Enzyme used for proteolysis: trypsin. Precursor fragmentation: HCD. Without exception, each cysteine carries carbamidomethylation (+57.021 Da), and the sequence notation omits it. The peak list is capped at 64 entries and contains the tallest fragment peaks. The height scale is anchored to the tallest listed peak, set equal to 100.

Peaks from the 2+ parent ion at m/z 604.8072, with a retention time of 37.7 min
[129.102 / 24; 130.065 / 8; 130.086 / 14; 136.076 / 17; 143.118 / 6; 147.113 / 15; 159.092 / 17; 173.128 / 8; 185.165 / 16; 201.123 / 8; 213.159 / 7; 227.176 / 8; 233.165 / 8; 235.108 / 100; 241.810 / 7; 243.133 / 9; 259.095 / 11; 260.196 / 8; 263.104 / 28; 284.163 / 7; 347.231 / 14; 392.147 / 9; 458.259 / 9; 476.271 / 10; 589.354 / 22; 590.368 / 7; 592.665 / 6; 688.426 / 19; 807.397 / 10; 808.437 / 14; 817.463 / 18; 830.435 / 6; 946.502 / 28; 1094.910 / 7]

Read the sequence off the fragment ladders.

A neutral mass of 1207.600 Da follows from the precursor at m/z 604.8072 with charge 2+.

y series from the C-terminal end, starting value H2O + H+ (19.018):
y1 147.113: +128.095 = K
y2 260.196: +113.083 = L/I
y3 347.231: +87.035 = S
y4 476.271: +129.040 = E
y5 589.354: +113.083 = L/I
y6 688.426: +99.072 = V
y7 817.463: +129.037 = E
y8 946.502: +129.039 = E
Subtract the last y ion from the whole peptide (MH+): 262.11 = maybe D + F; order not shown

b ions in order from the N-terminus, measured from a proton (1.007):
b2 263.104: +262.097 = maybe D + F, or M + M; order not shown
b3 392.147: +129.043 = E

Combined: [262.097 Da]EEVLESLK. These steps give only the mass of each gap. I and L are not distinguished.

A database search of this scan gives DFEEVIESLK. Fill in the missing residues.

DF accounts for the 262.097 gap (calc. 262.095).
Whole peptide: calculated 1207.597 Da, measured 1207.600.

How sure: high, 99%
Peak assignments:
ion	m/z
y1-18	129.102
y1-17	130.086
y1	147.113
SL-28 internal	173.128
VI-28 internal	185.165
SL internal	201.123
VI internal	213.159
a2	235.108
IE internal	243.133
y2	260.196
b2	263.104
y3	347.231
b3	392.147
y4-18	458.259
y4	476.271
y5	589.354
y6	688.426
y7	817.463
y8	946.502